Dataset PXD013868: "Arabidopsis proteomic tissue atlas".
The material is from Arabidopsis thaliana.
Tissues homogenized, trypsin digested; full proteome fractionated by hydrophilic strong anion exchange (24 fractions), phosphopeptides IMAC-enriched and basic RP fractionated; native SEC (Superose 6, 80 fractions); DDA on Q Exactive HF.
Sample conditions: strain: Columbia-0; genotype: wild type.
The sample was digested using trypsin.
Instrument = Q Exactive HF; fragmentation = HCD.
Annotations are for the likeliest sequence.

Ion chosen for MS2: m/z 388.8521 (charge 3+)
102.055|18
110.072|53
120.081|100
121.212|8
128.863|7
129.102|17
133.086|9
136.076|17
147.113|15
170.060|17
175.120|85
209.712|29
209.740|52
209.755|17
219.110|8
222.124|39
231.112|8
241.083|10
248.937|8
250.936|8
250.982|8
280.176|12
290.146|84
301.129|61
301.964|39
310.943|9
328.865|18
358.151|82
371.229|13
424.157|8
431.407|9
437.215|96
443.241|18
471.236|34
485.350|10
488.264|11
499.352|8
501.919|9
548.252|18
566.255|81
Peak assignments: {"175.12": "y1 +R", "290.15": "y2 +D", "437.22": "y3 +F", "219.11": "y3²⁺", "566.26": "y4 +E", "301.13": "b2 +YH", "358.15": "b3 +G", "471.24": "b4 +L", "548.25": "y4-H2O", "443.24": "a4", "102.06": "immonium E", "110.07": "immonium H", "120.08": "immonium F", "136.08": "immonium Y"}
Likeliest peptide: YHGLQEFDR (99%)
Modifications: none
Calculated mass: 1163.5360 Da
Matched intensity: 66%
Stretches of unproven order: Y1-H2